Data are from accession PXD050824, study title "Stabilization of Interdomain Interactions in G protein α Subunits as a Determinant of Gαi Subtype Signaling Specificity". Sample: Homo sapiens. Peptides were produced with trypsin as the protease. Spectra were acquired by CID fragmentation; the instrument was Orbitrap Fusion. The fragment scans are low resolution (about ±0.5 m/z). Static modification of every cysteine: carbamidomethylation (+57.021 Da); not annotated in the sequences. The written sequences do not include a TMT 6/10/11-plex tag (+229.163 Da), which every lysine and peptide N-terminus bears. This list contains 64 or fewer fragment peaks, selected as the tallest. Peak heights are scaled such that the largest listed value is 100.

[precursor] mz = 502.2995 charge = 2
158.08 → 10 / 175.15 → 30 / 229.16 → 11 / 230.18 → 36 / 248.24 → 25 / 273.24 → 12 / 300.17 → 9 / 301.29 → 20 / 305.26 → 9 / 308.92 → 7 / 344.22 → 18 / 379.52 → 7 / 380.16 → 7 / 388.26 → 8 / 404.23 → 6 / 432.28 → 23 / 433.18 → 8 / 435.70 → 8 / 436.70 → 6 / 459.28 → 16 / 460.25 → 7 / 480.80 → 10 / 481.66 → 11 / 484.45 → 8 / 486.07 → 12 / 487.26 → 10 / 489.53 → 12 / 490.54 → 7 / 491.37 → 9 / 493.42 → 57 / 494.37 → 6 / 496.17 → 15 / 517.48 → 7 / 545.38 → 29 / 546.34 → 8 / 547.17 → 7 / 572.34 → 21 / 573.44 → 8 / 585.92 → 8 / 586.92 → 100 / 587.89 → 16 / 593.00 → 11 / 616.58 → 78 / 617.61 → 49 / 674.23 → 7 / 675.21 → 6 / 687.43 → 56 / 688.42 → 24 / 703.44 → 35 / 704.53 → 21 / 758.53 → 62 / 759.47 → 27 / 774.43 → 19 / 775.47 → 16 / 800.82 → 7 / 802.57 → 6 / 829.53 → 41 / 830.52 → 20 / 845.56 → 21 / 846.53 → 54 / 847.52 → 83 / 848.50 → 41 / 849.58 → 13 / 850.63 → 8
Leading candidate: AMIAAAAR [0.99]
PTMs: only the fixed ones | Chemical formula: C40[13C]4H79N12[15N]O11S | Error: -0.3 ppm | Intensity explained: 44% | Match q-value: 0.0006 | From protein: Vang-like protein 1 (VANGL1, Q8TAA9) | Residues whose order the peaks leave open: none
Fragment assignments:
175.15: y1
229.16: y2-NH3
230.18: y5(2+)
273.24: a1
300.17: y3-NH3
301.29: b1
388.26: y4
404.23: a2
432.28: b2
433.18: b2+i
459.28: y5
493.42: precursor-H2O(2+)
517.48: a3
545.38: b3
546.34: b3+i
572.34: y6
573.44: y6+i
687.43: b5
688.42: b5+i
703.44: y7
704.53: y7+i
758.53: b6
759.47: b6+i
829.53: b7
830.52: b7+i